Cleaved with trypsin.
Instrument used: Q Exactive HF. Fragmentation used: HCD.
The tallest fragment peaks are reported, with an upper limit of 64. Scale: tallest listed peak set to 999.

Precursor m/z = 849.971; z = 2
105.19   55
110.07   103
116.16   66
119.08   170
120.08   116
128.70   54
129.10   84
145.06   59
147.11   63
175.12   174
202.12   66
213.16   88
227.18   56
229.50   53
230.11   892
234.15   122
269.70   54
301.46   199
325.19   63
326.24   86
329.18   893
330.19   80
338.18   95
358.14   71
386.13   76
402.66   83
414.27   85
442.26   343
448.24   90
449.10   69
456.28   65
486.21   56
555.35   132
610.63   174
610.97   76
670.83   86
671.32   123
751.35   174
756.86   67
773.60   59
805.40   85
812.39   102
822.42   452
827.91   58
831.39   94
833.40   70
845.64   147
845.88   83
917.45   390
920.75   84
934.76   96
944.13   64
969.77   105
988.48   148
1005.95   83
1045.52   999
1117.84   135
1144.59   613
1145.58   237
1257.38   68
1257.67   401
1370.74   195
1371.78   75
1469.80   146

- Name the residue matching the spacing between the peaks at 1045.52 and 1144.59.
  The two peaks differ by 99.07; this matches valine (V), residue mass 99.07.

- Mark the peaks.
  147.11,y1
234.15,y2
448.24,y4
1045.52,y10
1144.59,y11
1257.67,y12
230.11,b2
329.18,b3
442.26,b4
555.35,b5
129.10,y1-H2O
202.12,a2
213.16,VL internal
326.24,VLL internal

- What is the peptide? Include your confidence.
    TQVLLVGAPTRDDVSK (0.99)